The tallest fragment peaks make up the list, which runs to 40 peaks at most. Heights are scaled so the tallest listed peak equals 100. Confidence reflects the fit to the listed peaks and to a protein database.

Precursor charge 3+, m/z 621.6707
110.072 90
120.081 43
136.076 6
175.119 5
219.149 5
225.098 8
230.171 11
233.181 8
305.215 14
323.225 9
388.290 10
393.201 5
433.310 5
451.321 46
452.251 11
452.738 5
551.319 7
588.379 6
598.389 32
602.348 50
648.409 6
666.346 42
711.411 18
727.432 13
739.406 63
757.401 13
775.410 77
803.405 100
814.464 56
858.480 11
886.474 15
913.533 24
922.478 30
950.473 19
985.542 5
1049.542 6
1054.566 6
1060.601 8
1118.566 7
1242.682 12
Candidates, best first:
1. (+304.21)-M(+15.99)VN(+0.98)HFVSEFK(+304.21) (very high, 99%)
Modified residues: a TMTpro tag on the N-terminus, oxidation on M1, deamidation on N3 and a TMTpro tag on K10
Elemental formula: C73[13C]14H133N15[15N]4O23S
Error: +0.5 ppm
Share of listed intensity explained: 85%
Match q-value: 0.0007
Protein: Heat shock cognate 71 kDa protein-like (LOC103059585, A0A9F2WEE5)
Position in protein: 237-246
Species: Python bivittatus
Measured neutral mass: 1861.990 Da
Peaks accounted for:
y1: 451.321
y2: 598.389
y3: 727.432
y4: 814.464
y5: 913.533
y6: 1060.601
b1: 452.251
b2: 551.319
b3: 666.346
b4: 803.405
b5: 950.473
b6: 1049.542
y1-H2O: 433.310
b3-CH4SO: 602.348
b4-CH4SO: 739.406
b4-H2O^2: 393.201
b5-CH4SO: 886.474
b6-CH4SO: 985.542
b7-H2O: 1118.566
a4: 775.410
a5: 922.478
imm(H): 110.072
imm(F): 120.081
tag ion: 305.215

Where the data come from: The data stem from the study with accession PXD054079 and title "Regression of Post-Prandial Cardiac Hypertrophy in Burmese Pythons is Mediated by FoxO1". The material is from Python bivittatus. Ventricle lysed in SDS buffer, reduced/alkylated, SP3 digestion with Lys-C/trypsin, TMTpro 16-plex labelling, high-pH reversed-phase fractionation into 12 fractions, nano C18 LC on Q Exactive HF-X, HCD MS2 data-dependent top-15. The sample: material: heart ventricle tissue; mixed: pooled feeding timepoints (TMT multiplex). Digestion was done with trypsin. The instrument used was Q Exactive HF-X. Where isotope peaks gave a fragment's charge, it was converted to its singly charged m/z.